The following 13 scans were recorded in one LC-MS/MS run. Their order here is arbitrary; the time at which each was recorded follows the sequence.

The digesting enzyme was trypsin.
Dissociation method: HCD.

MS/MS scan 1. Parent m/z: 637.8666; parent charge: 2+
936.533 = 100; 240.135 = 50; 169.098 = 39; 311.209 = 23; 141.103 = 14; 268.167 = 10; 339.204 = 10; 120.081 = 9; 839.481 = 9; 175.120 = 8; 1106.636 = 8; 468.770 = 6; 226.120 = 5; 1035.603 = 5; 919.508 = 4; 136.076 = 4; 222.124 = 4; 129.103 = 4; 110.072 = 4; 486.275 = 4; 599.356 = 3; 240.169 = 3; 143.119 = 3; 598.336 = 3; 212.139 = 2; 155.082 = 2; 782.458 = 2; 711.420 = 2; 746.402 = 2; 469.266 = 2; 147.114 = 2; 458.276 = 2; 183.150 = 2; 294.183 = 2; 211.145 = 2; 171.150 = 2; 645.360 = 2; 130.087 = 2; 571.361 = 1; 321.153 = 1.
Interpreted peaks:
120.08  imm F
136.08  imm Y
141.10  a2
155.08  PG internal
169.10  b2
175.12  y1
212.14  a3
222.12  b3-18
226.12  PGA internal
240.14  b3
268.17  PAV internal
311.21  a4
321.15  y2-17
339.20  b4
468.77  y8(2+)
486.28  PGALF internal
598.34  y4
599.36  PGALFL internal
711.42  y5
782.46  y6
839.48  y7
919.51  y8-17
936.53  y8
1035.60  y9
1106.64  y10
Peptide: APAVPGALFLYR
Certainty: 0.99
Retention time: 54.0 min

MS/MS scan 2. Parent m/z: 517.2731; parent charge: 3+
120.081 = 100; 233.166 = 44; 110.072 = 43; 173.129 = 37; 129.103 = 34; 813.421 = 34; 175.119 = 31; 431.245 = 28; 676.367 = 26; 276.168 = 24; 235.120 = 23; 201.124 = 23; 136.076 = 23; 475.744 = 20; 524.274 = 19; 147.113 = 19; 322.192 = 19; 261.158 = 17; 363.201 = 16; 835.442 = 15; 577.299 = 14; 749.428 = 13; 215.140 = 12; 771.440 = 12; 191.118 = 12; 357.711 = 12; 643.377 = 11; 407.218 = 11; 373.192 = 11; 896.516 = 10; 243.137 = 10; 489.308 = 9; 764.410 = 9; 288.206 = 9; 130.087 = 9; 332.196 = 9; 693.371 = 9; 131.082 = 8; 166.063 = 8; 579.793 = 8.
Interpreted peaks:
110.07  imm H
120.08  imm F
175.12  y1
215.14  IE-28 internal
233.17  a2
235.12  PH internal
243.14  IE internal
261.16  b2
363.20  y3
407.22  y7(2+)
475.74  y8(2+)
524.27  y9(2+)
577.30  y5
579.79  y10-18(2+)
676.37  y6
693.37  y12-17(2+)
813.42  y7
Peptide: FIIEPHHVVDTSR
Certainty: 0.99
Retention time: 27.2 min

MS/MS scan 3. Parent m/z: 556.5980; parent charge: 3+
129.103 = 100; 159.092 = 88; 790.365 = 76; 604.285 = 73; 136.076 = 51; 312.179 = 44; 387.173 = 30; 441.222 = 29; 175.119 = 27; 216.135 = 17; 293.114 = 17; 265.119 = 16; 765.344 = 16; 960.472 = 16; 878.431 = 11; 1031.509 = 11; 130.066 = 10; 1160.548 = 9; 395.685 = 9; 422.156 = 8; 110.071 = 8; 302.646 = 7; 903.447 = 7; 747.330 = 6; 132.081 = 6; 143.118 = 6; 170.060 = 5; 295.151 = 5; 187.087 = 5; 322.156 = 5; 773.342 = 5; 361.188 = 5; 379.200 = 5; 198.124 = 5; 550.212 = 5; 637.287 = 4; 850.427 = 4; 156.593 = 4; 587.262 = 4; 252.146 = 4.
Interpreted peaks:
110.07  imm H
136.08  imm Y
156.59  y2(2+)
159.09  imm W
175.12  y1
198.12  b2-18
216.14  b2
265.12  YE-28 internal
293.11  YE internal
295.15  y2-17
302.65  y4(2+)
312.18  y2
361.19  b3-18
379.20  b3
387.17  y5-17(2+)
395.69  y5(2+)
422.16  YEE internal
441.22  y3
587.26  y4-17
604.29  y4
637.29  b5
765.34  b7
773.34  y5-17
790.37  y5
850.43  a8
878.43  b8
903.45  y6
960.47  y7
1031.51  y8
1160.55  y9
Peptide: SKYEEAGIWYEHR
Certainty: 0.98
Retention time: 24.3 min

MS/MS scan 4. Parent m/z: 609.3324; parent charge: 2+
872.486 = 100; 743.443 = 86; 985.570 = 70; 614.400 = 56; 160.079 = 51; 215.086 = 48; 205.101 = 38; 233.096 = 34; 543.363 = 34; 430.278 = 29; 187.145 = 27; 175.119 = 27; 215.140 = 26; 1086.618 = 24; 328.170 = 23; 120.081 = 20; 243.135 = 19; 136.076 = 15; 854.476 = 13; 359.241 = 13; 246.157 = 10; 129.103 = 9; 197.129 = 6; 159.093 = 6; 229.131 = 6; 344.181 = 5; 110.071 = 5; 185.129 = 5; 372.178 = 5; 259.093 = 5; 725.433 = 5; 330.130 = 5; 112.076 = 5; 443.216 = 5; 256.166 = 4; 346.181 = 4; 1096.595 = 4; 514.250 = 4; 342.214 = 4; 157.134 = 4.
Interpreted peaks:
157.13  AL-28 internal
175.12  y1
185.13  AL internal
187.15  TL-28 internal
197.13  TL-18 internal
205.10  a2
215.09  b2-18
215.14  TL internal
229.13  y2-17
233.10  b2
243.14  LE internal
246.16  y2
256.17  ALA internal
259.09  EE internal
328.17  b3-18
330.13  EEA internal
342.21  y3-17
344.18  TLE internal
346.18  b3
359.24  y3
372.18  LEE internal
430.28  y4
443.22  LEEA internal
543.36  y5
614.40  y6
725.43  y7-18
743.44  y7
854.48  y8-18
872.49  y8
985.57  y9
1086.62  y10
Peptide: MTLEEALAIAR
Certainty: 0.99
Retention time: 54.7 min

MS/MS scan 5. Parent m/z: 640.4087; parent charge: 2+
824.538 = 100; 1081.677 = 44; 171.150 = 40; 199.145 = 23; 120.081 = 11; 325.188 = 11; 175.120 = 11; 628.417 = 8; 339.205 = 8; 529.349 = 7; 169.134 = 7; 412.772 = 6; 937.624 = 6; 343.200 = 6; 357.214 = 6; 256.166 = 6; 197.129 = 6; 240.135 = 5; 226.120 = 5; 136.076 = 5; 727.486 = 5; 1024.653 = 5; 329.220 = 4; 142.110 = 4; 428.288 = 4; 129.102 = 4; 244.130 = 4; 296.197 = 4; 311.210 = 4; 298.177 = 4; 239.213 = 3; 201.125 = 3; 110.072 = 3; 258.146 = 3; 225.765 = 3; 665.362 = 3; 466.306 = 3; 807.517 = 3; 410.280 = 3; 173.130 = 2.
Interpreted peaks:
169.13  PV-28 internal
171.15  a2
173.13  SL-28 internal
175.12  y1
197.13  PV internal
199.15  b2
201.13  SL internal
226.12  VGS-18 internal
240.14  GSL-18 internal
244.13  VGS internal
256.17  b3
258.15  GSL internal
296.20  PVV internal
298.18  SLP internal
325.19  b4-18
343.20  b4
357.21  VGSL internal
412.77  y8(2+)
466.31  PVVGL internal
529.35  y5
628.42  y6
727.49  y7
807.52  y8-17
824.54  y8
937.62  y9
1024.65  y10
1081.68  y11
Peptide: VVGSLPVVGLIAR
Certainty: 0.99
Retention time: 57.1 min

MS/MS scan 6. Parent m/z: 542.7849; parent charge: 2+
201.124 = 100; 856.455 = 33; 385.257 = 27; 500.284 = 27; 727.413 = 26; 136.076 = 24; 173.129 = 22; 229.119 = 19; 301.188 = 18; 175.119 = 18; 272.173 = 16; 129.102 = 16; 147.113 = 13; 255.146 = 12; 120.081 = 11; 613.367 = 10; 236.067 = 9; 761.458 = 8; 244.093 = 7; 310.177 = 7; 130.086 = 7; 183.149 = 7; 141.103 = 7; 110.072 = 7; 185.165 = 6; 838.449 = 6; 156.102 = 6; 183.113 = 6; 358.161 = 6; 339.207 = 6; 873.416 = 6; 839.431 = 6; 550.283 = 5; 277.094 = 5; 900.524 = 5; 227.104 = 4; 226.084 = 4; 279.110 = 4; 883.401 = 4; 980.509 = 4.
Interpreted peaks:
175.12  y1
201.12  a2
226.08  EN-18 internal
229.12  b2
244.09  EN internal
255.15  y2-17
272.17  y2
358.16  b3
385.26  y3
500.28  y4
613.37  y5
727.41  y6
838.45  y7-18
839.43  y7-17
856.46  y7
Peptide: DIENIDLPR
Certainty: 0.99
Retention time: 43.0 min

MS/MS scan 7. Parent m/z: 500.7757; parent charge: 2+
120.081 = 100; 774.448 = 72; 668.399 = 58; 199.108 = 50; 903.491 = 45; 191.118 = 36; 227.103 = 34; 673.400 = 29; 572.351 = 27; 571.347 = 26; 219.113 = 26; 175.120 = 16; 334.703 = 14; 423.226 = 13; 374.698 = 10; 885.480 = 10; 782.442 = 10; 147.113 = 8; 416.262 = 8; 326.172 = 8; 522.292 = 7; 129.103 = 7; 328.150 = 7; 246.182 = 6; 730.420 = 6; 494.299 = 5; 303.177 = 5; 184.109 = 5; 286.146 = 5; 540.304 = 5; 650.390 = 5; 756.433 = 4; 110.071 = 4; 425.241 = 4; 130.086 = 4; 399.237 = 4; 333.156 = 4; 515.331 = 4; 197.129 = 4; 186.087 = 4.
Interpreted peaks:
120.08  imm F
129.10  y1-18
130.09  y1-17
147.11  y1
186.09  AN internal
191.12  a2
197.13  PV internal
219.11  b2
246.18  y2
326.17  PVE internal
333.16  b3
334.70  y6(2+)
423.23  PPVE internal
425.24  PVEV internal
522.29  PPVEV internal
571.35  y5
650.39  y6-18
668.40  y6
782.44  y7
Peptide: FANPPVEVK
Certainty: 0.99
Retention time: 28.4 min

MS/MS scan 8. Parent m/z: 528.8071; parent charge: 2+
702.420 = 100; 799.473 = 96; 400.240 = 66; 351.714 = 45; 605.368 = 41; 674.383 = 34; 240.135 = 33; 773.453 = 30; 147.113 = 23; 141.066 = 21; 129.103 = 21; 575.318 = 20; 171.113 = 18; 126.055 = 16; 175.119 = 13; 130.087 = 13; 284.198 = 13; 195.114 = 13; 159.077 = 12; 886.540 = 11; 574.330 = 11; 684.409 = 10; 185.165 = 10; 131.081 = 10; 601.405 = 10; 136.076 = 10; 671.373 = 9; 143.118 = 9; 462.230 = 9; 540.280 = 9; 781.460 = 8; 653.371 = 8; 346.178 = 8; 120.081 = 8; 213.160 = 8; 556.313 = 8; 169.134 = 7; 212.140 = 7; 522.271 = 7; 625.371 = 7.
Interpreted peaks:
120.08  imm F
129.10  y1-18
130.09  y1-17
131.08  a2
141.07  b2-18
147.11  y1
159.08  b2
195.11  PP internal
240.14  b3-18
346.18  PFT internal
351.71  y6(2+)
400.24  y7(2+)
540.28  PPPFT internal
556.31  PPFTL internal
605.37  y5
653.37  PPPFTL internal
684.41  y6-18
702.42  y6
781.46  y7-18
799.47  y7
Peptide: GTVPPPFTLK
Certainty: 0.99
Retention time: 39.9 min

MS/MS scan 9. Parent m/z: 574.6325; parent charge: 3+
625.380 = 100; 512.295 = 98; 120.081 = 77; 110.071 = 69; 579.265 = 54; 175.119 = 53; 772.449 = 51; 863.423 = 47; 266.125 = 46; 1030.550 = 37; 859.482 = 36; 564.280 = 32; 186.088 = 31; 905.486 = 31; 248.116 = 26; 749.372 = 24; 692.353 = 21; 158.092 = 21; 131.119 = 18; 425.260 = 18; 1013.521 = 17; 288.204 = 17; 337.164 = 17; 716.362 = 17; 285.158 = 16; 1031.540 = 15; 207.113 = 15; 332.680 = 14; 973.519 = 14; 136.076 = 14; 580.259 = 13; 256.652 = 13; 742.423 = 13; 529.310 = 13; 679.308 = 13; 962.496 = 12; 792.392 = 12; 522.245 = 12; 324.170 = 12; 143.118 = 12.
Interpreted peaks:
110.07  imm H
120.08  imm F
158.09  y1-17
175.12  y1
186.09  GQ internal
248.12  b3-18
256.65  y4(2+)
266.13  b3
285.16  LGN internal
288.20  y2
337.16  b4
425.26  y3
512.30  y4
522.25  b6
579.27  b7
625.38  y5
692.35  b8
749.37  b9
772.45  y6
859.48  y7
863.42  b10
973.52  y8
1013.52  y9-17
1030.55  y9
Peptide: GAHAGQGLGNSFLSHIR
Certainty: 0.99
Retention time: 29.6 min

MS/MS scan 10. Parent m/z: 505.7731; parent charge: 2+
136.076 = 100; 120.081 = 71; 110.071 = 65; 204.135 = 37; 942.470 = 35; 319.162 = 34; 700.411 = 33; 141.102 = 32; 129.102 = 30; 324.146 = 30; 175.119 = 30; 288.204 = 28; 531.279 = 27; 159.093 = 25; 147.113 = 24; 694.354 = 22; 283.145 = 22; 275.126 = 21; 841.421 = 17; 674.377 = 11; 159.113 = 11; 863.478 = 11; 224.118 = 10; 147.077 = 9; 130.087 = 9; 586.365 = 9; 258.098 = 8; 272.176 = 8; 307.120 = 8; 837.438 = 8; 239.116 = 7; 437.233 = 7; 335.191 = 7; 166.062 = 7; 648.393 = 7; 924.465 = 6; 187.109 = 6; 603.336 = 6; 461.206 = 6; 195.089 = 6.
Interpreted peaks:
120.08  imm F
136.08  imm Y
175.12  y1
283.15  a2
586.37  y5
700.41  y6
863.48  y7
Peptide: FYNAQIVR
Certainty: 0.98
Retention time: 28.4 min

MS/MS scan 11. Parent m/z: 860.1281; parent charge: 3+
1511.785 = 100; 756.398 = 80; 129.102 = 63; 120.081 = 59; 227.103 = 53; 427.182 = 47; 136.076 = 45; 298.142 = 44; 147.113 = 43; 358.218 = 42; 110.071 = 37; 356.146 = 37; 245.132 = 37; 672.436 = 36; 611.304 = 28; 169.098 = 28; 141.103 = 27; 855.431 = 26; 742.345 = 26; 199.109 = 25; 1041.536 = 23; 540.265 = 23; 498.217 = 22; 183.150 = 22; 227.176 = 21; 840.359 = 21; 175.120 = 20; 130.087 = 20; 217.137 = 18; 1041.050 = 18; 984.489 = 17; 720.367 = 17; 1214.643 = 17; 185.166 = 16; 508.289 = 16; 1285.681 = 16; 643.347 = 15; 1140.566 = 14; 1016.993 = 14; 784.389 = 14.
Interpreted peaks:
110.07  imm H
129.10  y1-18
130.09  y1-17
136.08  imm Y
141.10  a2
147.11  y1
169.10  b2
199.11  PT internal
217.14  LM-28 internal
227.10  PE internal
227.18  IL internal
245.13  LM internal
298.14  b3
356.15  PEE internal
358.22  LMI internal
427.18  b4
498.22  b5
540.27  PEEAL internal
611.30  b6
643.35  y11(2+)
672.44  y6
742.35  b7
756.40  y13(2+)
855.43  b8
1214.64  y10
1285.68  y11
1511.79  y13
Peptide: APEEALMILVPEAYQNHPTLTIK
Certainty: 0.99
Retention time: 60.6 min

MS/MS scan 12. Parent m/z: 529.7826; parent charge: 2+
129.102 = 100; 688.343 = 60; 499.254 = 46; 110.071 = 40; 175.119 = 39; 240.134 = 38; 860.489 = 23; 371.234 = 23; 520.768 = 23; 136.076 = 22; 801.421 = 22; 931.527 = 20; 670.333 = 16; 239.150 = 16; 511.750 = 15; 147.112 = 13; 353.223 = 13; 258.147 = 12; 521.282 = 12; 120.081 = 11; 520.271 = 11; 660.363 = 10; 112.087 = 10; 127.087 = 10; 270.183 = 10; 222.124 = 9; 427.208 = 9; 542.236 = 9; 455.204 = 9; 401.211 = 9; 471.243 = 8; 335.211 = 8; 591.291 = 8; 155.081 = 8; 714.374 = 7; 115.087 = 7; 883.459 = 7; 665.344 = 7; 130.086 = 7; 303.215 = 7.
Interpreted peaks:
110.07  imm H
127.09  PG-28 internal
129.10  y1-18
130.09  y1-17
136.08  imm Y
147.11  y1
155.08  PG internal
240.13  b2-18
258.15  b2
353.22  b3-18
371.23  b3
401.21  y7(2+)
455.20  PGYH internal
521.28  prec-17(2+)
542.24  PGYHS internal
591.29  y5
670.33  y6-18
688.34  y6
801.42  y7
Peptide: EKLPGYHSK
Certainty: 0.95
Retention time: 10.9 min

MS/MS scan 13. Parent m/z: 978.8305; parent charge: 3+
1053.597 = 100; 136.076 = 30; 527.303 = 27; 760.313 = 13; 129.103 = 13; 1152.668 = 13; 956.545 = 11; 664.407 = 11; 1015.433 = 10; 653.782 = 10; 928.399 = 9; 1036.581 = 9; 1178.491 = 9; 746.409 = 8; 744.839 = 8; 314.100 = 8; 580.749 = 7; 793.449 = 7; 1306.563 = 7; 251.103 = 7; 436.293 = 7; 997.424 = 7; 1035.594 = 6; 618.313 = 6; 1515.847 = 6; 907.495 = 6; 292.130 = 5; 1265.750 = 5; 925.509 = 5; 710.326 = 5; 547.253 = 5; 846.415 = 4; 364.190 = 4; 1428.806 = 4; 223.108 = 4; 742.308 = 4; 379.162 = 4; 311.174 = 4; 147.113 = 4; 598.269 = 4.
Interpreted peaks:
129.10  y1-18
136.08  imm Y
147.11  y1
223.11  SY-28 internal
251.10  SY internal
292.13  YQ internal
314.10  b3-18
364.19  ISY internal
379.16  SYQ internal
436.29  PPIK internal
527.30  y9(2+)
547.25  PASYQ internal
580.75  b11-18(2+)
618.31  y5
653.78  b12(2+)
664.41  PPIKLD internal
710.33  b13(2+)
742.31  b7-18
744.84  b14-18(2+)
746.41  y6
760.31  b7
928.40  b9
956.55  y8
997.42  b10-18
1015.43  b10
1035.59  y9-18
1036.58  y9-17
1053.60  y9
1152.67  y10
1178.49  b11
1265.75  y11
1306.56  b12
1428.81  y12
1515.85  y13
Peptide: DSEEGKNPASYQISYLVPPIKLDENK
Certainty: 0.99
Retention time: 52.5 min